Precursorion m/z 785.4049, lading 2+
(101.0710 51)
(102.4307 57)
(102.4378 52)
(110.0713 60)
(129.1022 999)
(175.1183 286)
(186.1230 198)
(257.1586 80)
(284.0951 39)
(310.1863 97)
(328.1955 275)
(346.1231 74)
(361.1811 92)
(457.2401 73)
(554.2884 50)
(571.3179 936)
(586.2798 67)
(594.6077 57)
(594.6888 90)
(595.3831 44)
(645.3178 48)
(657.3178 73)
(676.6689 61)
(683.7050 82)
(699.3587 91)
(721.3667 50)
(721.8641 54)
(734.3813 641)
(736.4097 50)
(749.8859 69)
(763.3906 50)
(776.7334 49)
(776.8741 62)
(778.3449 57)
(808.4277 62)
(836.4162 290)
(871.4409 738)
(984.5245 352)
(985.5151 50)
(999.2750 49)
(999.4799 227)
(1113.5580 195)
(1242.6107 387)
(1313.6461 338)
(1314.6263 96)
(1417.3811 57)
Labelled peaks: y1 +R = 175.1183 | y3 +GE = 361.1811 | y5 +PL = 571.3179 | y6 +Y = 734.3813 | y7 +H = 871.4409 | y8 +L = 984.5245 | y9 +E = 1113.5580 | y10 +E = 1242.6107 | y11 +A = 1313.6461 | y11^2 = 657.3178 | y12^2 +K = 721.3667 | y13^2 +G = 749.8859 | b3 +AGK = 257.1586 | b4 +A = 328.1955 | b5 +E = 457.2401 | b6 +E = 586.2798 | b7 +L = 699.3587 | b8 +H = 836.4162 | b9 +Y = 999.4799 | y5-17 = 554.2884 | b4-18 = 310.1863 | a2 = 101.0710 | a8 = 808.4277 | prec-17^2 = 776.8741 | internal-GK = 186.1230 | immonium H = 110.0713 | y12^2 iso1 = 721.8641
What it could be:
1. AGKAEELHYPLGER 99%
PTMs: none; Molecular formula: C69H108N20O22; Monoisotopic mass: 1568.7947 Da; Cleavages seen: 11 of 13; Observed mass: 1568.795 Da; Residues whose order the peaks leave open: P10-L11, G12-E13

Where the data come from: Sample species: Homo sapiens. Sample details: material: ejaculated spermatozoa. Acquired with HCD fragmentation.